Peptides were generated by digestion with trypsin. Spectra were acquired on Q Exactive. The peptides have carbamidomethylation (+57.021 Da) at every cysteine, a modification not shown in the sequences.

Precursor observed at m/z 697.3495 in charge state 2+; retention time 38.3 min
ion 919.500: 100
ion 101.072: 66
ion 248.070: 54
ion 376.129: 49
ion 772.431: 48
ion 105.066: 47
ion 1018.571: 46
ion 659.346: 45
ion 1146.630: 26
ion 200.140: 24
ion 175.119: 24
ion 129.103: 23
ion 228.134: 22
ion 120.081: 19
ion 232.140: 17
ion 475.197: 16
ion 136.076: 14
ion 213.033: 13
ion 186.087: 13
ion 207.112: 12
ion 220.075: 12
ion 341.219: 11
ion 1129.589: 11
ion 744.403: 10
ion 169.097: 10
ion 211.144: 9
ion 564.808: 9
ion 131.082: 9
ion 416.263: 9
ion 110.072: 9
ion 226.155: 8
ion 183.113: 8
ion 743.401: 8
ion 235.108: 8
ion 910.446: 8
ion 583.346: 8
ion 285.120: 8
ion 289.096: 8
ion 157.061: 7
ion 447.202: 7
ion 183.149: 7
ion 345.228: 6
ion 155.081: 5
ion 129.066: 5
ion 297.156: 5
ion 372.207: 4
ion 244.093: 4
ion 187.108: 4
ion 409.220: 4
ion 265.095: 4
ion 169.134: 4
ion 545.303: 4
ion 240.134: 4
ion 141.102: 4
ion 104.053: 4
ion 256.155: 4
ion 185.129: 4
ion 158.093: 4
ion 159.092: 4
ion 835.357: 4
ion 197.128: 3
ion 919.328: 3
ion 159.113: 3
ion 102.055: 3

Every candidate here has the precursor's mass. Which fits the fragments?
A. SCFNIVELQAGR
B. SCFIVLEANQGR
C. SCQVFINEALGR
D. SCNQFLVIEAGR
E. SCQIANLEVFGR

The answer is C. The matched b and y ions number 5 for A, 4 for B, 13 for C, 5 for D and 6 for E.

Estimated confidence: secure, 99%
Labelled peaks:
- Imm-Q, 101.072
- Imm-E, 102.055
- Imm-F, 120.081
- y1-NH3, 158.093
- y1, 175.119
- int(AL), 185.129
- int(QV-CO), 200.140
- a2, 220.075
- int(QV), 228.134
- y2, 232.140
- int(NE), 244.093
- b2, 248.070
- int(CQ), 289.096
- y3, 345.228
- b3, 376.129
- y4, 416.263
- a4, 447.202
- b4, 475.197
- y5, 545.303
- y10-H2O++, 564.808
- y6, 659.346
- y7, 772.431
- y8, 919.500
- y9, 1018.571
- y10-NH3, 1129.589
- y10, 1146.630